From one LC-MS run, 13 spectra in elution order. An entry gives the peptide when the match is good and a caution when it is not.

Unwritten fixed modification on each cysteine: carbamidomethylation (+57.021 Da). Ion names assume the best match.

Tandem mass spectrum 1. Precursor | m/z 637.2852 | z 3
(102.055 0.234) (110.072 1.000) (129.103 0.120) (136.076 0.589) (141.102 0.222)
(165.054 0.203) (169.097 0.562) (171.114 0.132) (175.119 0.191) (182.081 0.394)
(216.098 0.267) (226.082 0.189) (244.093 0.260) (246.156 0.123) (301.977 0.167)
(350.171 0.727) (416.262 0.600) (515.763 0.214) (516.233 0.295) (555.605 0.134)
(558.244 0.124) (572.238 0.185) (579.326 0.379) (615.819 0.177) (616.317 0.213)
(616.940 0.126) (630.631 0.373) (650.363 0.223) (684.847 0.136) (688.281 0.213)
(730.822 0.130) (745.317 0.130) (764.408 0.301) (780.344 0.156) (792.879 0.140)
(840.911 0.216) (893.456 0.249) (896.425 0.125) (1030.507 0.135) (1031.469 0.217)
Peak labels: 182.081 y1 +Y | 350.171 y3 +PA | 688.281 b5 | 780.344 b13^2+ | 102.055 Imm-E | 136.076 Imm-Y
Assignment: RCQENKEEDDLAAPAY with an M+1 precursor [uncertain]

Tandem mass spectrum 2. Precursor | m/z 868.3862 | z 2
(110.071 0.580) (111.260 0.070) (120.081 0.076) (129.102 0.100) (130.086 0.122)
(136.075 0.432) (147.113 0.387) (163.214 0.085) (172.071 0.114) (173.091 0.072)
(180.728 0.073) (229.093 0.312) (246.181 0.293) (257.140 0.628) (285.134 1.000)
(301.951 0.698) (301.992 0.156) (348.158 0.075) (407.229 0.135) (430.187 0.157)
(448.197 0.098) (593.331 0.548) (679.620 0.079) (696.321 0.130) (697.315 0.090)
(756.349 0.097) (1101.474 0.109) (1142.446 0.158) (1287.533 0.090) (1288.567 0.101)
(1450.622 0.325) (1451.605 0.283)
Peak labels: 147.113 y1 +K | 246.181 y2 +V | 593.331 y5 +PSY | 1450.622 y11 | 285.134 b2 +HF | 448.197 b3 +Y | 129.102 y1-H2O | 130.086 y1-NH3 | 430.187 b3-H2O | 257.140 a2 | 110.071 Imm-H | 120.081 Imm-F | 136.075 Imm-Y
Assignment: HFYCQYNEPSYVK with an M+1 precursor [probable]
Calculated mass: 1733.7508 Da
Matched intensity: 62%
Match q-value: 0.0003

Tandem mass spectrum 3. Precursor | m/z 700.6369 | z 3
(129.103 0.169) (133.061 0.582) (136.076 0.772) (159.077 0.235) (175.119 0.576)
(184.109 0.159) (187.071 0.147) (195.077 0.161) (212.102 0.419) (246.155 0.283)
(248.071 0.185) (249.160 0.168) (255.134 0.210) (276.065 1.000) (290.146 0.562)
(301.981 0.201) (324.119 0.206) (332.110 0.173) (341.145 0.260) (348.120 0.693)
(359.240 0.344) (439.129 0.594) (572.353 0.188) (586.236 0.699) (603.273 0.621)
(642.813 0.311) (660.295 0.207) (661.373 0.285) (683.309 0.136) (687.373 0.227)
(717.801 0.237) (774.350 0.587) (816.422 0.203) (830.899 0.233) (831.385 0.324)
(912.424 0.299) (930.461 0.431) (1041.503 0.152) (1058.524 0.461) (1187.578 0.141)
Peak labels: 175.119 y1 +R | 290.146 y2 +D | 603.273 y5 +PTD | 660.295 y10^2+ | 717.801 y11^2+ +D | 774.350 y12^2+ +L | 830.899 y13^2+ +I | 912.424 y14^2+ +Y | 276.065 b2 +DC | 439.129 b3 +Y | 248.071 a2 | 332.110 TDD internal | 136.076 Imm-Y
Assignment: DCYILDYQCHKPTDDR with an M+1 precursor [secure]
Calculated mass: 2097.8884 Da
Matched intensity: 44%
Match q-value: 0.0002

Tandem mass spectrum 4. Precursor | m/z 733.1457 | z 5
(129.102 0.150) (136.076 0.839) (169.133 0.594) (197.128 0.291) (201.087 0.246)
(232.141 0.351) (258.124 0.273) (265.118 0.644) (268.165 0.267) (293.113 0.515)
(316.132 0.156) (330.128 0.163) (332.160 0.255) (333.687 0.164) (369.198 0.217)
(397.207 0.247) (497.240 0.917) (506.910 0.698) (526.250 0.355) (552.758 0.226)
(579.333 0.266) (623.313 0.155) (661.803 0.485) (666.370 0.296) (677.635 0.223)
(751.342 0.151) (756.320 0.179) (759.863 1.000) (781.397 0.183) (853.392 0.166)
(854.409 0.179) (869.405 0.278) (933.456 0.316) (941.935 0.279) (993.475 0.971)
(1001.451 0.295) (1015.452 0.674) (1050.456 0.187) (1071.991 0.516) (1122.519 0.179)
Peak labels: 232.141 y2 +GR | 369.198 y3 +H | 579.333 y5 +PI | 666.370 y6 +S | 333.687 y6^2+ | 781.397 y7 +D | 993.475 y9 +PD | 497.240 y9^2+ | 1122.519 y10 +E | 661.803 y12^2+ +AE | 759.863 y14^2+ +PV | 506.910 y14^3+ | 293.113 b2 +YE | 1050.456 b9 | 941.935 b17^2+ | 1015.452 b18^2+ +M[Oxidation] | 1071.991 b19^2+ +I | 552.758 y10-H2O^2+ | 751.342 y14-NH3^2+ | 265.118 a2 | 169.133 PV-CO internal | 197.128 PV internal | 201.087 AE internal | 268.165 PVA internal | 316.132 PAM[Oxidation] internal | 330.128 AEE internal | 397.207 PVAE internal | 526.250 PVAEE internal | 136.076 Imm-Y
Assignment: YEEMNKPSAPLTSHEPAM[Oxidation]IPVAEEPDDSPIHGR with an M+1 precursor [probable]
Calculated mass: 3659.6872 Da
Matched intensity: 83%
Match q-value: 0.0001

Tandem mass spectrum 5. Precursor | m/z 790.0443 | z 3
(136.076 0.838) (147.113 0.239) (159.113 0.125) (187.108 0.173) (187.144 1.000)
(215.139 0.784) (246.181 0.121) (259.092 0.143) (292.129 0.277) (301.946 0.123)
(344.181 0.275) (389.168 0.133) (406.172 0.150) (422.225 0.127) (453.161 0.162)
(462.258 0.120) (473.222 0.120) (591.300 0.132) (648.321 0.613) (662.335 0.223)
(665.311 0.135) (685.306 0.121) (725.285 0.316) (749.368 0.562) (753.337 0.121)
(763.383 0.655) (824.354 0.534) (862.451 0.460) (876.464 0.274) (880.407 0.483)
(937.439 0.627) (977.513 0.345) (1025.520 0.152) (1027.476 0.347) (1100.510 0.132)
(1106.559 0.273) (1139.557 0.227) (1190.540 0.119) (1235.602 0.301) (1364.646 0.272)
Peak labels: 147.113 y1 +K | 422.225 y4 +SST | 648.321 y6 +PE | 749.368 y7 +T | 862.451 y8 +I | 1025.520 y9 +Y | 1139.557 y10 +N | 725.285 b6 | 824.354 b7 +V | 937.439 b8 +I | 1100.510 b9 +Y | 753.337 b12^2+ +QNY | 763.383 y13-H2O^2+ | 187.144 IT-CO internal | 215.139 IT internal | 292.129 YQ internal | 406.172 YQN internal | 136.076 Imm-Y
Assignment: HSQDQEVIYQNYITPESSTK with an M+1 precursor [secure]
Calculated mass: 2366.1026 Da
Matched intensity: 63%
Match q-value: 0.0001

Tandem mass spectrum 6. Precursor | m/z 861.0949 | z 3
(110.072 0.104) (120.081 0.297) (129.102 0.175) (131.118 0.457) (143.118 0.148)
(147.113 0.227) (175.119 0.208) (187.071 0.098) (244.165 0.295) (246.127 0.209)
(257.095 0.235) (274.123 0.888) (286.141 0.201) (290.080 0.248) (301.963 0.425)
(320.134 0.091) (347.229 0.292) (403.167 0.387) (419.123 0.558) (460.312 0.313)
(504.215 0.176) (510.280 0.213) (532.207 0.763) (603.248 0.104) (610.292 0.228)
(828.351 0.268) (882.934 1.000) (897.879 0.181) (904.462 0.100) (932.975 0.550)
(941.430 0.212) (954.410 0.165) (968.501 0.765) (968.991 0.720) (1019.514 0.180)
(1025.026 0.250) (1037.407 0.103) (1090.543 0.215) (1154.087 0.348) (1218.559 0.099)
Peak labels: 147.113 y1 +K | 347.229 y3 +SL | 460.312 y4 +L | 1019.514 y9 | 904.462 y17^2+ | 932.975 y18^2+ +G | 968.501 y19^2+ +A | 1025.026 y20^2+ +I | 1154.087 y22^2+ +EE | 274.123 b2 +IC | 403.167 b3 +E | 532.207 b4 +E | 129.102 y1-H2O | 246.127 a2 | 504.215 a4 | 290.080 CE internal | 419.123 CEE internal | 110.072 Imm-H
Assignment: ICEEIAGGLNNGPHVVDETDLSLK with an M+1 precursor [probable]
Calculated mass: 2579.2537 Da
Matched intensity: 52%
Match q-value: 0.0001

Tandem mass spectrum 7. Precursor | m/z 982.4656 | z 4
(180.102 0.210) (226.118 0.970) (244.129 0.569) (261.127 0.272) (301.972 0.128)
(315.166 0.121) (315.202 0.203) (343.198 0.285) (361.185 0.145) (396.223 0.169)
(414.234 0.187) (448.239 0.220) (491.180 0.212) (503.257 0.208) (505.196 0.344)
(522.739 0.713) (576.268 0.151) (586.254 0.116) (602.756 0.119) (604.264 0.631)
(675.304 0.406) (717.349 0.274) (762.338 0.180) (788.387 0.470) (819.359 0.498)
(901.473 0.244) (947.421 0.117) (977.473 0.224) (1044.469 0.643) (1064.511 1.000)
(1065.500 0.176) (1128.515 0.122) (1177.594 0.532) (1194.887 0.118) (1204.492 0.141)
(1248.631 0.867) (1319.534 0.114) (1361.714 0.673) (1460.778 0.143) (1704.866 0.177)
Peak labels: 361.185 y3 +GER | 503.257 y5 +AA | 675.304 y7 +GD | 762.338 y8 +S | 819.359 y9 +G | 947.421 y10 +Q | 1044.469 y11 +P | 522.739 y11^2+ | 1204.492 y12 +C | 602.756 y12^2+ | 1319.534 y13 +D | 244.129 b3 +GSV | 343.198 b4 +V | 414.234 b5 +A | 226.118 b3-H2O | 396.223 b5-H2O | 315.202 a4
Assignment: GSVVAQGNPILGVHIYLHSDDVSM[Oxidation]VDCPQGSGDAAGER with an M+3 precursor [favoured] or GSVVAQGN[Deamidated]PILGVHIYLHSDDVSM[Oxidation]VDCPQGSGDAAGER with an M+2 precursor [outside chance]
Deamidation and a 13C precursor both add about 1 Da.

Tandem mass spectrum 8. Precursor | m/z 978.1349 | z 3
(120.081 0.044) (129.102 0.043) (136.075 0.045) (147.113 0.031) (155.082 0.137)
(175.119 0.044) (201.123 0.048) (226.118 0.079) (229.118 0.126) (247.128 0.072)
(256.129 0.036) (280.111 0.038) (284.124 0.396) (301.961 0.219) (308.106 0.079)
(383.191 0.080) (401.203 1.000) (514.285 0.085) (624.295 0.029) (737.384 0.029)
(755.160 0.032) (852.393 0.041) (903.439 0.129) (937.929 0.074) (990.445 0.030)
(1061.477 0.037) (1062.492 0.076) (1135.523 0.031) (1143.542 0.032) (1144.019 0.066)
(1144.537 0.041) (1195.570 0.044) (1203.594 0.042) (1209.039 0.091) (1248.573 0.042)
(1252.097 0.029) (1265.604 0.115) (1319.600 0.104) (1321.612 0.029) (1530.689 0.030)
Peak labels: 247.128 y2 +EV | 401.203 y4 +PG | 514.285 y5 +L | 624.295 b5 | 737.384 b6 +L | 852.393 b15^2+ | 1143.542 b21^2+ | 1209.039 b22^2+ +M | 1265.604 b23^2+ +L | 229.118 y2-H2O | 383.191 y4-H2O | 155.082 GP internal | 284.124 PGE internal | 136.075 Imm-Y
Assignment: RCVAHLTGEGIAYCDLGPVDTMLPGEV with an M+2 precursor [probable]
Calculated mass: 2929.3772 Da
Matched intensity: 60%
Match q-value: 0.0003

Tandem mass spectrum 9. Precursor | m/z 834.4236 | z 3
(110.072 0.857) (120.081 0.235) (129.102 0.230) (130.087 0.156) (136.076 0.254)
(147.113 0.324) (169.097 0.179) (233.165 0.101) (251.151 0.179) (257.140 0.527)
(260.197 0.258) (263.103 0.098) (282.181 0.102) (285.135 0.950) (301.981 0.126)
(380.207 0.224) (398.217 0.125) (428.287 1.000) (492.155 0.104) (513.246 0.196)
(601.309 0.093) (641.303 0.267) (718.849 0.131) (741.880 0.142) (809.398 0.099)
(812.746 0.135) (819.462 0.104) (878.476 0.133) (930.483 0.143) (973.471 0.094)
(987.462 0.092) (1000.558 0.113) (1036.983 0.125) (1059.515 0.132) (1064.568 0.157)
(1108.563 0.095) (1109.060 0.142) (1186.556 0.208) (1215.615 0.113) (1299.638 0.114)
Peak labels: 147.113 y1 +K | 260.197 y2 +I | 428.287 y4 +PA | 878.476 y8 | 1064.568 y9 +W | 601.309 y10^2+ +H | 930.483 y16^2+ | 1108.563 y19^2+ +IDQ | 285.135 b2 +HF | 398.217 b3 +I | 513.246 b4 +D | 641.303 b5 +Q | 809.398 b7 +PA | 1186.556 b10 +YVD | 1299.638 b11 +L | 718.849 b12^2+ +H | 987.462 b16^2+ | 1036.983 b17^2+ +V | 129.102 y1-H2O | 130.087 y1-NH3 | 1000.558 y9-CH4SO | 380.207 b3-H2O | 257.140 a2 | 169.097 PA internal | 251.151 LH internal | 282.181 PAI internal | 110.072 Imm-H | 120.081 Imm-F | 136.076 Imm-Y | 1109.060 y19^2+ isotope
Assignment: HFIDQPAYVDLHWGM[Oxidation]FVPAIK with an M+1 precursor [secure]
Calculated mass: 2499.2409 Da
Matched intensity: 87%
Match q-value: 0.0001

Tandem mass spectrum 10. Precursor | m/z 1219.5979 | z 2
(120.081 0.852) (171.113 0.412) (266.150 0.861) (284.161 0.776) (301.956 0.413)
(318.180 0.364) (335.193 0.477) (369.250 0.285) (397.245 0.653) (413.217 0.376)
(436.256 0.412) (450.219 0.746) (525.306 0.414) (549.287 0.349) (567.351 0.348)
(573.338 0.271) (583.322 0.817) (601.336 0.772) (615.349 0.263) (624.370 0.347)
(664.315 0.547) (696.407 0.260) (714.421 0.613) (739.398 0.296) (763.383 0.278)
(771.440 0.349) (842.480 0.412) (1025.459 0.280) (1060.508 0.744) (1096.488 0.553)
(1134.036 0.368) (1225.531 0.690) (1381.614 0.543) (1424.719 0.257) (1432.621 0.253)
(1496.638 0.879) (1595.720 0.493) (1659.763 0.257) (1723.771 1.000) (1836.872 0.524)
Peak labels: 335.193 y3 +STK | 450.219 y4 +D | 549.287 y5 +V | 664.315 y6 +D | 763.383 y7 +V | 1025.459 y9 +M[Oxidation]D | 1096.488 y10 +A | 1225.531 y11 +E | 1381.614 y13 +GV | 1496.638 y14 +D | 1595.720 y15 +V | 1723.771 y17 +GA | 1836.872 y18 +I | 1060.508 y21^2+ +PSV | 1134.036 y22^2+ +F | 171.113 b2 +AV | 318.180 b3 +F | 601.336 b6 +PSV | 714.421 b7 +I | 771.440 b8 +G | 842.480 b9 +A | 1659.763 y17-CH4SO | 583.322 b6-H2O | 696.407 b7-H2O | 573.338 a6 | 266.150 PSV-H2O internal | 284.161 PSV internal | 397.245 PSVI internal | 525.306 PSVIGA internal | 120.081 Imm-F
Assignment: AVFPSVIGAVDGVEAM[Oxidation]DVDVDSTK with an M+1 precursor [secure]
Calculated mass: 2436.1730 Da
Matched intensity: 84%
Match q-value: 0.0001

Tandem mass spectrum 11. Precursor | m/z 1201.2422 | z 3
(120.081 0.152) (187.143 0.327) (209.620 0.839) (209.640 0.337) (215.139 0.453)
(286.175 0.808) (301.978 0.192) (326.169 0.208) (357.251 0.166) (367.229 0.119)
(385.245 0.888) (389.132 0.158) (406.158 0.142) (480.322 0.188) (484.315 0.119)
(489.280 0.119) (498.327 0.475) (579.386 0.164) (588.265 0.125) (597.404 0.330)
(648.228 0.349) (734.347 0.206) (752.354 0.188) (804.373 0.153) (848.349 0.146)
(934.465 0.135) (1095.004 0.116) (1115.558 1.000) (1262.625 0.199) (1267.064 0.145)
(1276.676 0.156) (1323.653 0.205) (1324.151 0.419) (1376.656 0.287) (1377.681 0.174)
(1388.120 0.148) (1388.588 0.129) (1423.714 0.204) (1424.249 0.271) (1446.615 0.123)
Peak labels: 1095.004 y19^2+ | 1267.064 y23^2+ | 1388.588 y25^2+ +GW | 215.139 b2 +TI | 286.175 b3 +A | 385.245 b4 +V | 498.327 b5 +I | 597.404 b6 +V | 367.229 b4-H2O | 480.322 b5-H2O | 579.386 b6-H2O | 187.143 a2 | 357.251 a4
Assignment: TIAVIVLDGWGESAPDQYNCIHN[Deamidated]APTPAM[Oxidation]DSLK with an M+1 precursor [uncertain] or TIAVIVLDGWGESAPDQYN[Deamidated]CIHNAPTPAM[Oxidation]DSLK with an M+1 precursor [outside chance] or TIAVIVLDGWGESAPDQ[Deamidated]YNCIHNAPTPAM[Oxidation]DSLK with an M+1 precursor [outside chance]
Source protein: 2,3-bisphosphoglycerate-independent phosphoglycerate mutase 1 (PGM1, O04499)

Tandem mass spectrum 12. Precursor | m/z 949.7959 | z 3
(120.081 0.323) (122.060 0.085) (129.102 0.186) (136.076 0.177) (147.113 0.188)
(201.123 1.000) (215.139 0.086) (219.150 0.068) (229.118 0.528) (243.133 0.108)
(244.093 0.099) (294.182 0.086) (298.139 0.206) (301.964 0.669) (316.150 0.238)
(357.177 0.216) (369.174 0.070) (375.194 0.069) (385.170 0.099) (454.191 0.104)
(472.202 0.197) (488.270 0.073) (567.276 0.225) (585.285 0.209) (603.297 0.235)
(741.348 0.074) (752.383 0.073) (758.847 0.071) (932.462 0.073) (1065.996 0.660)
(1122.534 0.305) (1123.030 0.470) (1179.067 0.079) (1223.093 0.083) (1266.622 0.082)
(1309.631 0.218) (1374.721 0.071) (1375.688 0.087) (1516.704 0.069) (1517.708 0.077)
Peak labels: 147.113 y1 +K | 294.182 y2 +F | 741.348 y6 | 1516.704 y13 | 758.847 y13^2+ | 1065.996 y19^2+ | 1122.534 y20^2+ +I | 1179.067 y21^2+ +L | 1309.631 y24^2+ +SSS | 229.118 b2 +DL | 316.150 b3 +S | 603.297 b6 +SSL | 129.102 y1-H2O | 298.139 b3-H2O | 385.170 b4-H2O | 472.202 b5-H2O | 585.285 b6-H2O | 201.123 a2 | 244.093 NE internal | 120.081 Imm-F | 1123.030 y20^2+ isotope | 1517.708 y13 isotope
Assignment: DLSSSLIGESLLDSSSEKEQGNEFFK with an M+1 precursor [probable]
Calculated mass: 2845.3505 Da
Matched intensity: 70%
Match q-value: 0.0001

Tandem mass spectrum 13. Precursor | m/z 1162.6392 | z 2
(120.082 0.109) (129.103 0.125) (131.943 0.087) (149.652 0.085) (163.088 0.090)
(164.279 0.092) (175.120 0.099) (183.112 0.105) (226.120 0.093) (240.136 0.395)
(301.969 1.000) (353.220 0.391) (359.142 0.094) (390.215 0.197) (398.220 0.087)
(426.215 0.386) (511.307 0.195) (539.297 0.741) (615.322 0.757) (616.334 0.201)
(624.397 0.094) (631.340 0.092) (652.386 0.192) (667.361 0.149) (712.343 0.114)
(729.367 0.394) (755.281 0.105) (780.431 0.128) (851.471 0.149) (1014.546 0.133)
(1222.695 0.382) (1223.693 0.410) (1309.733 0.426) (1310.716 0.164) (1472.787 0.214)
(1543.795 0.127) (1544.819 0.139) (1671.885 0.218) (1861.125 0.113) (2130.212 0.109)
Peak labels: 390.215 y3 +WGK | 615.322 y5 +PQ | 729.367 y6 +N | 1222.695 y11 | 1309.733 y12 +S | 1472.787 y13 +Y | 1671.885 y15 +QA | 353.220 b4 | 539.297 b5 +W | 652.386 b6 +I | 780.431 b7 +Q | 851.471 b8 +A | 1014.546 b9 +Y | 129.103 y1-H2O | 712.343 y6-NH3 | 511.307 a5 | 226.120 PQ internal | 240.136 PAA internal | 426.215 PAAW internal | 667.361 PAAWIQ internal | 1223.693 y11 isotope
Assignment: IPAAWIQAYSPVLAINPQWGK with an M+1 precursor [secure]
Calculated mass: 2322.2525 Da
Matched intensity: 67%
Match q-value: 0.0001

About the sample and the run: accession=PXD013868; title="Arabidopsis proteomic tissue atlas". Origin (species): Arabidopsis thaliana. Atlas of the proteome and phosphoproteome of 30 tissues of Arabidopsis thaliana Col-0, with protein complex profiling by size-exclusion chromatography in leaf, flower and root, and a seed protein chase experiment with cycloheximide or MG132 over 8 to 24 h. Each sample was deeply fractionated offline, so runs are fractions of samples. The digest was prepared with trypsin. Spectra from Q Exactive HF, fragmentation method HCD.